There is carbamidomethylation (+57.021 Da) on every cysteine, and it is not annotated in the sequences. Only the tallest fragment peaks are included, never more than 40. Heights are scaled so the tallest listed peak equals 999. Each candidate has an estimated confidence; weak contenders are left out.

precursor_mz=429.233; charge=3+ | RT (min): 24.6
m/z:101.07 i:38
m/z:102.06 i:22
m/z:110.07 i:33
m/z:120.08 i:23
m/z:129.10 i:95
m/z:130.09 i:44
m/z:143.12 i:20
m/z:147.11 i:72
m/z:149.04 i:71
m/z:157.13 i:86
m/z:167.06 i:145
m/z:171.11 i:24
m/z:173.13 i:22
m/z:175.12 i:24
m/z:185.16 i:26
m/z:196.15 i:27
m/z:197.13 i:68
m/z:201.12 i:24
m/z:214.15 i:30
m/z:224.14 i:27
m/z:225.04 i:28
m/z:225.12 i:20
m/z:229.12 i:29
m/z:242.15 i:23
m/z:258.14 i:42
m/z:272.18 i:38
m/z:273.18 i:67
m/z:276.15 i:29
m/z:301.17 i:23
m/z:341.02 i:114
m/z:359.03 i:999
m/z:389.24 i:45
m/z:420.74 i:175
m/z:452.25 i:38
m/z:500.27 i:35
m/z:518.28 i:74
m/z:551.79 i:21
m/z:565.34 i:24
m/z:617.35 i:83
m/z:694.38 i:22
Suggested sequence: ALGAAVHYAAVDK, probability 60%
Precursor neutral mass: 1284.677 Da
Explained peaks:
m/z:101.07 i:38 label:?
m/z:102.06 i:22 label:?
m/z:110.07 i:33 label:immonium H
m/z:120.08 i:23 label:?
m/z:129.10 i:95 label:y1-H2O
m/z:130.09 i:44 label:y1-NH3
m/z:143.12 i:20 label:?
m/z:147.11 i:72 label:y1
m/z:149.04 i:71 label:?
m/z:157.13 i:86 label:a2
m/z:167.06 i:145 label:?
m/z:171.11 i:24 label:?
m/z:173.13 i:22 label:?
m/z:175.12 i:24 label:?
m/z:185.16 i:26 label:?
m/z:196.15 i:27 label:?
m/z:197.13 i:68 label:?
m/z:201.12 i:24 label:?
m/z:214.15 i:30 label:a3
m/z:224.14 i:27 label:b3-H2O
m/z:225.04 i:28 label:?
m/z:225.12 i:20 label:?
m/z:229.12 i:29 label:?
m/z:242.15 i:23 label:b3
m/z:258.14 i:42 label:?
m/z:272.18 i:38 label:?
m/z:273.18 i:67 label:?
m/z:276.15 i:29 label:?
m/z:301.17 i:23 label:?
m/z:341.02 i:114 label:?
m/z:359.03 i:999 label:?
m/z:389.24 i:45 label:?
m/z:420.74 i:175 label:?
m/z:452.25 i:38 label:?
m/z:500.27 i:35 label:?
m/z:518.28 i:74 label:?
m/z:551.79 i:21 label:?
m/z:565.34 i:24 label:?
m/z:617.35 i:83 label:?
m/z:694.38 i:22 label:?

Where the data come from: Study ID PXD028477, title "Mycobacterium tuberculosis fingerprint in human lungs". Species in the dataset: Homo sapiens and Mycobacterium tuberculosis H37Rv. Proof-of-concept study testing whether pulmonary tuberculosis can be diagnosed from exhaled breath condensate (EBC) by detecting Mycobacterium tuberculosis lipids, lipoarabinomannan and proteins. Label-free proteomics compared individual EBCs from smear-positive adult TB patients and culture- or smear-positive children with healthy adults, healthy children and adults with bacterial pneumonia, and followed some children during anti-TB treatment. Peptides were generated by digestion with trypsin. Instrument = Q Exactive HF-X.